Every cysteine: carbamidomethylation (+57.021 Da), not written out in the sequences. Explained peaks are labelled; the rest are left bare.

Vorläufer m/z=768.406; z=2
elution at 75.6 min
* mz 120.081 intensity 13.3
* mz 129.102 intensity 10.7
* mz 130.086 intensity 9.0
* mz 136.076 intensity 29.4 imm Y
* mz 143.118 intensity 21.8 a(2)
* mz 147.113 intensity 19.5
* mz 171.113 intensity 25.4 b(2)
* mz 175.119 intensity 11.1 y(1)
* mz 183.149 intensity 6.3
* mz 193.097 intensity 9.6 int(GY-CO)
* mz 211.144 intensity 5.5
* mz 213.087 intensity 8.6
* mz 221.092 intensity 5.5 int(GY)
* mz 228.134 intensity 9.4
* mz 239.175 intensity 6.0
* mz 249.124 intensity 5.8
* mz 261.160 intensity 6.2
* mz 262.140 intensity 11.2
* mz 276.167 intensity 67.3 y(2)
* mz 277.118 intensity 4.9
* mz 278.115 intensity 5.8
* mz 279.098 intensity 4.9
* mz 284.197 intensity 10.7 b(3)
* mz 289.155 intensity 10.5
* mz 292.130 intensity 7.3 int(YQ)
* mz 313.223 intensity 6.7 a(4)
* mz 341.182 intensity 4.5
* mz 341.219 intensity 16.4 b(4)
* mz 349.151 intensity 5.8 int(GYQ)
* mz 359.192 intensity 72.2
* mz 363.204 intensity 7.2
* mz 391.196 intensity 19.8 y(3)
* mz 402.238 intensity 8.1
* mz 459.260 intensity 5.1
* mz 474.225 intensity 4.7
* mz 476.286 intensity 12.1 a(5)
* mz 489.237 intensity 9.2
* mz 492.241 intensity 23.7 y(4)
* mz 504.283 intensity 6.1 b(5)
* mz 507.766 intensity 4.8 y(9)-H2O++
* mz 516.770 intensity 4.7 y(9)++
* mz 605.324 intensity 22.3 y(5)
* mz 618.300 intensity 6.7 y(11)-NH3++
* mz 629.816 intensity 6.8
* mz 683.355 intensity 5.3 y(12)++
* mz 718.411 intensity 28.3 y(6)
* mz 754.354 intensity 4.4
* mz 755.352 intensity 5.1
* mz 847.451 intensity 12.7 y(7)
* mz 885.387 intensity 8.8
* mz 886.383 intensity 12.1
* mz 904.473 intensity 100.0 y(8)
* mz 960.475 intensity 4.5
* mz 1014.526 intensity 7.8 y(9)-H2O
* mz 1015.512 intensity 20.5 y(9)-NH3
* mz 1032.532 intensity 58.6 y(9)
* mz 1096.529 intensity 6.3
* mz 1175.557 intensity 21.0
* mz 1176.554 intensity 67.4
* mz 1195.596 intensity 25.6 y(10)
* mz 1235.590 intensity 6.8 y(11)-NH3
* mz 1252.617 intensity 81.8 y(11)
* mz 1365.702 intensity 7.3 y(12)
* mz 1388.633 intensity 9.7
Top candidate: GLIGYQGELLTDTR
Confidence: 99%
Alternative assignments: -
Backbone bonds with an ion: 12 of 13
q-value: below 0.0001
Measured neutral mass: 1534.797 Da
Order not shown by the fragments: G1-L2

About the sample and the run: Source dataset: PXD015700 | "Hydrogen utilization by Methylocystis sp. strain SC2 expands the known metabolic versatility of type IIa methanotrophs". The sample derives from Methylocystis hydrogenophila. Sample details: strain: SC2; material: cells. Protease used: trypsin. Tandem mass spectra were obtained on Q Exactive.